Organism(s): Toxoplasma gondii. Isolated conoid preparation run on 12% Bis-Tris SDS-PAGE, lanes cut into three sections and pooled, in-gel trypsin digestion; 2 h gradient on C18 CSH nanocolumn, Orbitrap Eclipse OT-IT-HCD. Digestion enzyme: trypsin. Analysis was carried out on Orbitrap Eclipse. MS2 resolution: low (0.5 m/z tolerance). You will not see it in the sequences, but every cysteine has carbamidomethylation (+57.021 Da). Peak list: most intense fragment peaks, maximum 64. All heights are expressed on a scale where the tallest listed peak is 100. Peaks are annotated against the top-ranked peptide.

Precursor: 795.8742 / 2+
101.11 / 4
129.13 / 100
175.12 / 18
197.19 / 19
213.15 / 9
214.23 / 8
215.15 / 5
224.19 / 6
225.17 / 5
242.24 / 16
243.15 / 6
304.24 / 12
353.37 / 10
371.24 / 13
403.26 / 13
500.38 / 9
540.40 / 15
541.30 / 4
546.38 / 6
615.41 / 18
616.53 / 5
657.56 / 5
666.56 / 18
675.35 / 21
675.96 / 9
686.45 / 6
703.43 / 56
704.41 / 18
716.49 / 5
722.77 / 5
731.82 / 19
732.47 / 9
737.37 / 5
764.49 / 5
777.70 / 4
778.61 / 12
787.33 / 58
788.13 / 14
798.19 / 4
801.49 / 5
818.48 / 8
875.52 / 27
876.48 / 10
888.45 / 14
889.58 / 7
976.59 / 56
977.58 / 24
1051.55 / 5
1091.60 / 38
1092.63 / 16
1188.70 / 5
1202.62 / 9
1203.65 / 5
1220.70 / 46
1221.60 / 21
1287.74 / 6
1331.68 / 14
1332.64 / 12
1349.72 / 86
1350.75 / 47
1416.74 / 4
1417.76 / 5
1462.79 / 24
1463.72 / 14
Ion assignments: y1 +R (175.12), y2 +E (304.24), y3 +V (403.26), y4 +H (540.40), y5 +Y (703.43), y6 +D (818.48), y7 +G (875.52), y8 +T (976.59), y9 +D (1091.60), y9++ (546.38), y10 +E (1220.70), y11 +E (1349.72), y11++ (675.35), y12 +I (1462.79), y12++ (731.82), b2 +KI (242.24), b3 +E (371.24), b4 +E (500.38), b5 +D (615.41), b6 +T (716.49), b8 +GD (888.45), b9 +Y (1051.55), b10 +H (1188.70), b11 +V (1287.74), b12 +E (1416.74), y5-NH3 (686.45), y6-NH3 (801.49), y10-H2O (1202.62), y11-H2O (1331.68), y11-H2O++ (666.56), b2-H2O (224.19), b3-H2O (353.37), a1 (101.11), precursor-H2O++ (787.33), y4 iso1 (541.30), b5 iso1 (616.53), y5 iso1 (704.41), y7 iso1 (876.48), b8 iso1 (889.58), y8 iso1 (977.58), y9 iso1 (1092.63), y10 iso1 (1221.60), y11 iso1 (1350.75), y12 iso1 (1463.72)
Suggested sequence: KIEEDTGDYHVER
Estimated probability: 99%
Molecular formula: C67H103N19O26 | Bonds covered: 12 of 12 | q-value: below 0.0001 | Protein's organism: Toxoplasma gondii